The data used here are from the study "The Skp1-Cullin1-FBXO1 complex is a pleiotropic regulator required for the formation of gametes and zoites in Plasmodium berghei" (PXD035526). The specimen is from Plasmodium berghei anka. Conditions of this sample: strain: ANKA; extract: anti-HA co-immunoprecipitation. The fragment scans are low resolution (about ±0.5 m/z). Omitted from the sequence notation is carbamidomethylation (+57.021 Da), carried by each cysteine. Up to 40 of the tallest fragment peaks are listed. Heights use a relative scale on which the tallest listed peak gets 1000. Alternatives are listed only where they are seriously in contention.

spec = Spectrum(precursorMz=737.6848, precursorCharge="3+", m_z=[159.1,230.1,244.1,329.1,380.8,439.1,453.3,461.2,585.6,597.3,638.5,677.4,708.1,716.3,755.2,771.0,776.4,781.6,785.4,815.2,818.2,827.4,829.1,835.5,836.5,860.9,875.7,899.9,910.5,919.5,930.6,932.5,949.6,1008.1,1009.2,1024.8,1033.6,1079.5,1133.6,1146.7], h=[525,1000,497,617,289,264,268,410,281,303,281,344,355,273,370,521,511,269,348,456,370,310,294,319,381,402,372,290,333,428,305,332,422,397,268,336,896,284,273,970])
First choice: KN[Deamidated]LVEADIT[Phospho]ENTNINSINK, 0.60 / KN[Deamidated]LVEADITENT[Phospho]NINSINK, 0.30
The doubt is over which residue is modified.
Measured neutral mass: 2210.033 Da
Annotated peaks for the first candidate: 1146.7 = y10, 329.1 = a3, 244.1 = b2, 919.5 = b16^2+, 461.2 = y4, 875.7 = b15^2+, 638.5 = b6-H2O, 439.1 = b4-NH3